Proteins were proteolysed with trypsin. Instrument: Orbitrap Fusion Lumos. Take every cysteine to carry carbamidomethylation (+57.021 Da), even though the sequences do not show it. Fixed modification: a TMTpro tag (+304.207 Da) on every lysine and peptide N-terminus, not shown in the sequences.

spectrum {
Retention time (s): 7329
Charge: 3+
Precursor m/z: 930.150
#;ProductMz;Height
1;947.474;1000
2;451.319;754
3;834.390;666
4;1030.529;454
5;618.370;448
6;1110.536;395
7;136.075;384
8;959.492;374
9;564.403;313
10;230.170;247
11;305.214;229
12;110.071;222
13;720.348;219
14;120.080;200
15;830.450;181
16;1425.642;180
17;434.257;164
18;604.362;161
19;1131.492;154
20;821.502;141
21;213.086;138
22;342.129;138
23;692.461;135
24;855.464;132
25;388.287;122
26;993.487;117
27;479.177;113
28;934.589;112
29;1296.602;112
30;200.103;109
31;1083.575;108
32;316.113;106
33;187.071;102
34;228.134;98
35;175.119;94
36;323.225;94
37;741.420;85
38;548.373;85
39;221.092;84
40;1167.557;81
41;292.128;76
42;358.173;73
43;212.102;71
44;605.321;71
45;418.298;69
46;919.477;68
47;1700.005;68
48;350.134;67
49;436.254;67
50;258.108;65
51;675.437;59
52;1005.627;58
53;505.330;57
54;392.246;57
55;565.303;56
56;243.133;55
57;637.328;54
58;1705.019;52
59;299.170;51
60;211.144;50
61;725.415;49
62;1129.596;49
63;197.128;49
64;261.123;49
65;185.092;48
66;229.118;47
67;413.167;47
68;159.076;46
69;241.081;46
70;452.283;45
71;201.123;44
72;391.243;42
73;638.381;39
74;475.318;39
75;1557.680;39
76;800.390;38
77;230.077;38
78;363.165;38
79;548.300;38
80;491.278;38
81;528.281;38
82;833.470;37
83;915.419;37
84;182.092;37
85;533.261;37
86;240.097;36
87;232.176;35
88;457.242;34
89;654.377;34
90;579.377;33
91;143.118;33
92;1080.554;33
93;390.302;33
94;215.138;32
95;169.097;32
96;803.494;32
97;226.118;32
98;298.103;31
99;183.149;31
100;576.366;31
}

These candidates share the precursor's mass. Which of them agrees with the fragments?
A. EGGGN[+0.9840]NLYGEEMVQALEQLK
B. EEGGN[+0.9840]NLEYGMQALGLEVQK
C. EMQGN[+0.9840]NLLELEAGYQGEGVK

Answer: A

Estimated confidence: almost certain, 98%
Annotated peaks:
y1	451.319
y2	564.403
y3	692.461
y4	821.502
y5	934.589
y6	1005.627
b1	434.257
b2	491.278
b3	548.300
b4	605.321
b5	720.348
b6	834.390
b7	947.474
b8	1110.536
b9	1167.557
b10	1296.602
b11	1425.642
y3-NH3	675.437
y4-H2O	803.494
a7	919.477
internal GE-CO	159.076
internal GE	187.071
internal QA	200.103
internal LE-CO	215.138
internal YG	221.092
internal NL	228.134
internal N[+0.9840]N	230.077
internal EQ-H2O	240.097
internal LE	243.133
internal EQ	258.108
internal GEE-H2O	298.103
internal VQA	299.170
internal GEE	316.113
internal YGE	350.134
internal YGEE	479.177
immonium Y	136.075
cleaved tag	305.214